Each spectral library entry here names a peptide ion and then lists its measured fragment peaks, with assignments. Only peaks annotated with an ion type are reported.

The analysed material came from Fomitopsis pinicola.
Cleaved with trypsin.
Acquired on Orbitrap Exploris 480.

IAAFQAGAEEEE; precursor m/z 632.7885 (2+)
[120.081,19%] immonium F
[130.050,26%] y1-18
[148.060,100%] y1
[157.133,12%] a2
[185.129,23%] b2
[191.118,7%] int AF-28
[200.103,9%] int QA
[201.087,14%] int AE
[219.114,9%] int AF
[256.167,28%] b3
[258.110,13%] int GAE
[259.092,92%] y2-18
[276.134,16%] int FQ
[277.103,13%] y2
[329.146,6%] int AGAE
[347.173,15%] int AFQ
[387.148,7%] int GAEE
[388.136,8%] y3-18
[418.209,17%] int AAFQ
[531.292,9%] b5
[659.347,10%] b7
[730.387,8%] b8
[859.433,11%] b9
Probability: 99%